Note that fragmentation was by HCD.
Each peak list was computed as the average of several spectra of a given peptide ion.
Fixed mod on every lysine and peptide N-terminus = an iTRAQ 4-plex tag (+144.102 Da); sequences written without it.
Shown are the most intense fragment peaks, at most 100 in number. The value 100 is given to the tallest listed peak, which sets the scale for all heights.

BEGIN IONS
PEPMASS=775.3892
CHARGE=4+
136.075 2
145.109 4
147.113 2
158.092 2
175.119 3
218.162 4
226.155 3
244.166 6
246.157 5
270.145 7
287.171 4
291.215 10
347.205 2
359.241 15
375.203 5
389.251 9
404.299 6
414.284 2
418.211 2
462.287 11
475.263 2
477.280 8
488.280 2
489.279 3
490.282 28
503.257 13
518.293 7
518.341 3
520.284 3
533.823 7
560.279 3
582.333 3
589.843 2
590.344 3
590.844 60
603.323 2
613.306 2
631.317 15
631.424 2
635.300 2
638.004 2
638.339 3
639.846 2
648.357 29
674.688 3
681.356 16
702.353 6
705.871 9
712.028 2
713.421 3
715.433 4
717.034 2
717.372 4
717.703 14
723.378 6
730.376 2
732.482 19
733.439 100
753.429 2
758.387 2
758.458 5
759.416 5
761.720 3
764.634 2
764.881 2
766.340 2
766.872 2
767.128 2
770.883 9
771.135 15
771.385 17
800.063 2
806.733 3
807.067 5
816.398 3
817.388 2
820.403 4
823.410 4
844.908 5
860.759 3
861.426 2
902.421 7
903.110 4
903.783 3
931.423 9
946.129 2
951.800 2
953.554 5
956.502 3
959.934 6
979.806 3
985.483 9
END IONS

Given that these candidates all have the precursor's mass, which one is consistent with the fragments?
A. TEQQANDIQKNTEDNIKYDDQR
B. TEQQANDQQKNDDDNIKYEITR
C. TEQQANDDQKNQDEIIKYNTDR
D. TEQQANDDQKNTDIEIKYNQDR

The answer is B.

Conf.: 99%
Marked peaks: 136.075 [immonium Y]; 145.109 [intact tag]; 158.092 [y1-NH3]; 175.119 [y1]; 218.162 [a1]; 246.157 [b1]; 347.205 [a2]; 375.203 [b2]; 389.251 [y3]; 475.263 [a3]; 477.280 [y6^2]; 503.257 [b3]; 518.293 [y4]; 533.823 [y7^2]; 582.333 [y8-NH3^2]; 590.844 [y8^2]; 603.323 [a4]; 613.306 [b4-H2O]; 631.317 [b4]; 638.004 [y13^3]; 638.339 [y13^3 iso1]; 639.846 [y9-NH3^2]; 648.357 [y9^2]; 681.356 [y5]; 702.353 [b5]; 705.871 [y10^2]; 723.378 [y15^3]; 730.376 [b10^2]; 761.720 [y16^3]; 770.883 [prec-H2O^4]; 771.135 [prec-NH3^4]; 771.385 [prec-NH3^4 iso1]; 806.733 [b17^3]; 807.067 [b17^3 iso1]; 816.398 [b6]; 817.388 [b6 iso1]; 820.403 [y12^2]; 823.410 [y18^3]; 844.908 [b12^2]; 902.421 [b13^2]; 931.423 [b7]; 951.800 [y21^3]; 953.554 [y6]; 956.502 [y13^2]; 959.934 [b14^2]